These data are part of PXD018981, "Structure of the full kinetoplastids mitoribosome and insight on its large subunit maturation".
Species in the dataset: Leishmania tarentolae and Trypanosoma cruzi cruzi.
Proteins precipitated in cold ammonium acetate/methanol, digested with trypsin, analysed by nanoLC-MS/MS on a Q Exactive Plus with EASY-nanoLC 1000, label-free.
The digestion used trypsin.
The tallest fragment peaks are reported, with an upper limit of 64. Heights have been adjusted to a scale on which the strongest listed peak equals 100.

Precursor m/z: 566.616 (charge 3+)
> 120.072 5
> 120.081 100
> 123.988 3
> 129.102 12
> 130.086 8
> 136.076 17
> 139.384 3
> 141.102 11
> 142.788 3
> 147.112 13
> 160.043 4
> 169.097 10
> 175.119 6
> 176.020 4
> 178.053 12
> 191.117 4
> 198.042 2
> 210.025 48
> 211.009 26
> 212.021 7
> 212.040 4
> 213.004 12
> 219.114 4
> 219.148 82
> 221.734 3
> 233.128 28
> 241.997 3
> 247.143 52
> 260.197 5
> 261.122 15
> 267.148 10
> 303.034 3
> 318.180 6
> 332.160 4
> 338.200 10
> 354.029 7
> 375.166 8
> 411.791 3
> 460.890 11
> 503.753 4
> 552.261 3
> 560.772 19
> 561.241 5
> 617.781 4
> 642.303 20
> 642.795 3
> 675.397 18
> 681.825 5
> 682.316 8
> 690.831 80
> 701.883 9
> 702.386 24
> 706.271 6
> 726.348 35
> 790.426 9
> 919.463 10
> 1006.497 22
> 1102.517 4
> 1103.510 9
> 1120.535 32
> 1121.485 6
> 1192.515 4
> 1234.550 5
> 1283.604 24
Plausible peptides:
#1 VFAPYNSEDARGMIK 0.99
Modifications: none
Monoisotopic mass: 1696.8243 Da
Share of listed intensity explained: 74%
Backbone bonds with an ion: 10 of 14
Neutral mass: 1696.826 Da
Order not shown by the fragments: V1-F2, A10-M13
Peak assignments: Imm-F at 120.081, y1-18 at 129.102, y1-17 at 130.086, Imm-Y at 136.076, int. AP-28 at 141.102, y1 at 147.112, int. AP at 169.097, a2 at 219.148, int. PY-28 at 233.128, b2 at 247.143, y2 at 260.197, int. PY at 261.122, b3 at 318.180, int. APY at 332.160, y6^2 at 338.200, int. PYN at 375.166, y12^3 at 460.890, y9^2 at 503.753, y10-17^2 at 552.261, y10^2 at 560.772, y11^2 at 642.303, y6 at 675.397, y12-18^2 at 681.825, y12-17^2 at 682.316, y12^2 at 690.831, y13^2 at 726.348, y7 at 790.426, y8 at 919.463, y9 at 1006.497, y10-18 at 1102.517, y10-17 at 1103.510, y10 at 1120.535, y11 at 1283.604